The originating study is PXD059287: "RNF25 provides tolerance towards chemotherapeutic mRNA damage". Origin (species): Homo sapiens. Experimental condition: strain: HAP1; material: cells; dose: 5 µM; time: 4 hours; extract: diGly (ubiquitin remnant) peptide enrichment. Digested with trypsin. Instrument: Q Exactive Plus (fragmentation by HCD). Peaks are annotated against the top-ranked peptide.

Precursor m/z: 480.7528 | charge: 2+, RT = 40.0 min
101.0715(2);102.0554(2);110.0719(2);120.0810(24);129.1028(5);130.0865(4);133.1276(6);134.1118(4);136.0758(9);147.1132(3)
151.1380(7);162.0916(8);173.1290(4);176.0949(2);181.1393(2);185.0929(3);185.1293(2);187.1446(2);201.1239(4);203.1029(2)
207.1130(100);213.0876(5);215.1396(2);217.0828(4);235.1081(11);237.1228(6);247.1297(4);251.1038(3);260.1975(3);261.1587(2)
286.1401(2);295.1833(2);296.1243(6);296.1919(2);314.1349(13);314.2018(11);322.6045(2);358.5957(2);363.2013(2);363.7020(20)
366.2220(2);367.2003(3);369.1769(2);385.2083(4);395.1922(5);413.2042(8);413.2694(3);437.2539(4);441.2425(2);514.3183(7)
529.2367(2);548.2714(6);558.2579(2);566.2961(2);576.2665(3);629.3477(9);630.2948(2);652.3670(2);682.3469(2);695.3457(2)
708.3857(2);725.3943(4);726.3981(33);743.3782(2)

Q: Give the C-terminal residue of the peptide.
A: Lysine (K)

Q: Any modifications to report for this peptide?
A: Affirmative: a SILAC label on K8.

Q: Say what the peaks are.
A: 151.1380 is y1, 314.2018 is y2, 413.2694 is y3, 514.3183 is y4, 629.3477 is y5, 726.3981 is y6, 363.7020 is y6^2, 235.1081 is b2, 133.1276 is y1-18, 134.1118 is y1-17, 296.1919 is y2-18, 708.3857 is y6-18, 207.1130 is a2, 173.1290 is internal TV-28, 185.0929 is internal PD-28, 201.1239 is internal TV, 213.0876 is internal PD, 217.0828 is internal DT, 296.1243 is internal PDT-18, 314.1349 is internal PDT, 413.2042 is internal PDTV, 576.2665 is internal PDTVY, 120.0810 is imm. F, 136.0758 is imm. Y

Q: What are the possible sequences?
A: {"SFPDTVYK[Label:2H(4)]": "confident, 99%"}

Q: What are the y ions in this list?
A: y1, y2, y3, y4, y5 and y6.

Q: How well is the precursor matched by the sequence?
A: Error in ppm: +0.9 (calculated m/z 480.7524).

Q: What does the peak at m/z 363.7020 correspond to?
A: m/z 363.7020 is labelled y6^2, which refers to the last 6 residues (PDTVYK), charge 2+.